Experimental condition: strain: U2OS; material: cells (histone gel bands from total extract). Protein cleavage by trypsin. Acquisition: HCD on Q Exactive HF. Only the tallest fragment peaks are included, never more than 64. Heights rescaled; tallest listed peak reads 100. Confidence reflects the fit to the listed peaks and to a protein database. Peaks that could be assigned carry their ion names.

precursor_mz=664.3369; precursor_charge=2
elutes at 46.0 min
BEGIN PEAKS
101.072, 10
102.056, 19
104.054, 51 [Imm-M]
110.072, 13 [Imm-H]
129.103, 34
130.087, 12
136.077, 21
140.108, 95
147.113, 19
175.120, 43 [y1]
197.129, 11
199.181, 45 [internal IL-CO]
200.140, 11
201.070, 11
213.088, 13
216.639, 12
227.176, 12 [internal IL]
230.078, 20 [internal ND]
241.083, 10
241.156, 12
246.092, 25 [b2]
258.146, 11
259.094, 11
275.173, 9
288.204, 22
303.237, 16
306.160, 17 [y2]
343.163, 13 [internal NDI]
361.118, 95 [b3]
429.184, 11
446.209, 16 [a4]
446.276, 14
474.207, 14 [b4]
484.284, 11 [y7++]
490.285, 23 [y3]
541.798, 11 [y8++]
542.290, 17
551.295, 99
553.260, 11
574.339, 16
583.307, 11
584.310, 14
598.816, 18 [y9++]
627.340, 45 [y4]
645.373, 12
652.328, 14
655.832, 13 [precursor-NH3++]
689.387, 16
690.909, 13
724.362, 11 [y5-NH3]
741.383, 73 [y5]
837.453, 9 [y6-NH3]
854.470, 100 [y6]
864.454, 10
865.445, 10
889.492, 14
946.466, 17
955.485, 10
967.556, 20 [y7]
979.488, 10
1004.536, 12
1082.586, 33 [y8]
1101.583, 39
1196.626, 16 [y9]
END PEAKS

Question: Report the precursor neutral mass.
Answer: 1326.659 Da = 2 × (m/z − 1.00728).

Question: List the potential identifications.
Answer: MNDILNHK(+56.03)MR, probability 90%

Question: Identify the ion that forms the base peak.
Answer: The m/z 854.470 peak is y6, meaning the last 6 residues (LNHKMR), charge 1+.